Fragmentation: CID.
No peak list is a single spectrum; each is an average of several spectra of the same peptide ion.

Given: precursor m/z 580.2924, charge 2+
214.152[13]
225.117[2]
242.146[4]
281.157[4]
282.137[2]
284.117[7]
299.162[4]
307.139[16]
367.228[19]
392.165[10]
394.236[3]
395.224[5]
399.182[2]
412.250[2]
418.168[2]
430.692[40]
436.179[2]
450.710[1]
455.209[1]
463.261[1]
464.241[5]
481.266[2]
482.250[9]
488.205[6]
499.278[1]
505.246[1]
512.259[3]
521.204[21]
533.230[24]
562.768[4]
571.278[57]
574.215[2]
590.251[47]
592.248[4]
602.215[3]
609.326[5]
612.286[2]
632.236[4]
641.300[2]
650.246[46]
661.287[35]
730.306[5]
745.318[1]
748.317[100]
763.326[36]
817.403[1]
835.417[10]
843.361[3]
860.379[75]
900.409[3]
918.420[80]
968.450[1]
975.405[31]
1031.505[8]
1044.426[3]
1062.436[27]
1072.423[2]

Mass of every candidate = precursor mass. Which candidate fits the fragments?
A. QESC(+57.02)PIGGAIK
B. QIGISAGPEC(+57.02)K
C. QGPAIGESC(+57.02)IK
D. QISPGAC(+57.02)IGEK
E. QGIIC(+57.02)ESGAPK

(B)
The matched b and y ions number 3 for A, 11 for B, 2 for C, 3 for D and 4 for E.

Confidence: near certain
Peak annotations: {"a2": 214.152, "b2-NH3": 225.117, "b2": 242.146, "b3-H2O": 281.157, "b3-NH3": 282.137, "int(GPE)": 284.117, "y2": 307.139, "b4-H2O": 394.236, "b4-NH3": 395.224, "b4": 412.250, "y3-H2O": 418.168, "y3": 436.179, "y9-H2O²⁺": 450.710, "b5-H2O": 481.266, "b5-NH3": 482.250, "b5": 499.278, "y4": 533.230, "p-H2O²⁺": 571.278, "y5": 590.251, "b7-H2O": 609.326, "y6": 661.287, "y7-H2O": 730.306, "y7": 748.317, "b9-H2O": 835.417, "y9-H2O": 900.409, "y9": 918.420, "y10": 1031.505}